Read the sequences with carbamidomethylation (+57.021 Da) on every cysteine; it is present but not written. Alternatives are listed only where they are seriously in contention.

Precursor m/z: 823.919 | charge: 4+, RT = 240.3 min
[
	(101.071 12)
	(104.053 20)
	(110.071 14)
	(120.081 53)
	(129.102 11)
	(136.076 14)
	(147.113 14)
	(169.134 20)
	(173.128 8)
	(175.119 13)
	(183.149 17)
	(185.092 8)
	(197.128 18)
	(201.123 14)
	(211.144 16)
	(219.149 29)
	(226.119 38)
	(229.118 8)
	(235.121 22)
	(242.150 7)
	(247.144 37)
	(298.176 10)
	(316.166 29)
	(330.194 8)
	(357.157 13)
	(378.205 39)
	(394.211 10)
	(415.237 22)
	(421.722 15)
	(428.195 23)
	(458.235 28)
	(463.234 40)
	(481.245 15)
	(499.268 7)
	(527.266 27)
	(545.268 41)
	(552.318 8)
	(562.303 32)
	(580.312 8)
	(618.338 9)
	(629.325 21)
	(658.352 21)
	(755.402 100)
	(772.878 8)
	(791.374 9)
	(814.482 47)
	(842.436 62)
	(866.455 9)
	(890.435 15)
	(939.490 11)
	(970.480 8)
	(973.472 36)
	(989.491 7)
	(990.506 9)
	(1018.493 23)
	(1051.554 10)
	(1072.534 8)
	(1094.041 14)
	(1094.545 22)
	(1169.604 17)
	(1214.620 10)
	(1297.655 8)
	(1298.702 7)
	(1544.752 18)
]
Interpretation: FVFSVPQMAVPEGDLHAAVGAPVMSPLSPGER
Confidence in the match: 90%
PTMs: none
Calculated mass: 3291.6420 Da
Share of listed intensity explained: 75%
Taxon: Homo sapiens
Assignments:
m/z 755.402: y7
m/z 842.436: y8
m/z 120.081: immonium F
m/z 545.268: y5
m/z 463.234: b4-H2O
m/z 378.205: y7++
m/z 226.119: internal PQ
m/z 247.144: b2
m/z 973.472: y9
m/z 562.303: b5-H2O
m/z 219.149: a2
m/z 458.235: y4
m/z 527.266: internal PQMAV
m/z 1018.493: b20-NH3++
m/z 428.195: internal PQMA
m/z 1094.545: y22++ 13C
m/z 658.352: y6
m/z 169.134: internal VP-CO
m/z 104.053: immonium M
m/z 197.128: internal VP
m/z 1169.604: y11
m/z 183.149: internal PL-CO
m/z 211.144: internal PL
m/z 481.245: b4
m/z 421.722: y8++
m/z 110.071: immonium H
m/z 1094.041: y22++
m/z 201.123: internal LS
m/z 175.119: y1
m/z 357.157: internal PQM
m/z 101.071: immonium Q
m/z 394.211: b3
m/z 298.176: internal SPL
m/z 552.318: a5
m/z 1297.655: y13
m/z 229.118: internal DL
m/z 1072.534: y10
m/z 185.092: internal SP
m/z 580.312: b5
m/z 173.128: internal LS-CO
m/z 242.150: internal AAV
m/z 989.491: b9-H2O

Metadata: This sample is of Homo sapiens origin. Sample details: material: cell line; strain: DOV13. Protein cleavage by trypsin. Acquired with HCD fragmentation.